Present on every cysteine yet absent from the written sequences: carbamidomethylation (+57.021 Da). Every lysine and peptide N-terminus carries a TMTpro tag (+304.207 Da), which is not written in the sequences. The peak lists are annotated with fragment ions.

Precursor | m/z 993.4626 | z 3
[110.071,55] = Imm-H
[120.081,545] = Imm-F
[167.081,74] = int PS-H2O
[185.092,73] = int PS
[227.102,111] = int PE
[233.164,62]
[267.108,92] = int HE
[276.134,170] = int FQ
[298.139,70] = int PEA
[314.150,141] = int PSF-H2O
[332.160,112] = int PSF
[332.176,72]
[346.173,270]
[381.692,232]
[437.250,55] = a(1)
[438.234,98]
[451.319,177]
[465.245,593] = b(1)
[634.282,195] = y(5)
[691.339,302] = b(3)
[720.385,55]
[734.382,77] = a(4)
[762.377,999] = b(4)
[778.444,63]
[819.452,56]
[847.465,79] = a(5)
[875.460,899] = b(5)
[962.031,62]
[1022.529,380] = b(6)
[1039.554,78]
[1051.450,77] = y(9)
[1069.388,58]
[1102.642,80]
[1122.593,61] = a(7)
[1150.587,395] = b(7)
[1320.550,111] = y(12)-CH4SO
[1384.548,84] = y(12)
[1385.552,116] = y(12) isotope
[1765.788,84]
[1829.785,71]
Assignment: CPEALFQPSFLGM[+15.9949]ESCGIHETTF (90%)
Modified residues: oxidation on M13
Molecular formula: C125[13C]7H197N29[15N]2O41S3
Calculated mass: 2977.3621 Da
Precursor mass error: +1.3 ppm
Bonds covered: 9 of 22
Neutral mass: 2977.366 Da
Residues whose order the peaks leave open: P2-E3, P8-L11, G12-E14, S15-I18, H19-F23

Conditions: This one is from Homo sapiens. Experimental condition: strain: GSC456; material: glioblastoma stem cells; health: glioblastoma; fraction: 04. The proteins were cleaved with trypsin. Fragmentation by HCD; spectra measured on Orbitrap Fusion Lumos.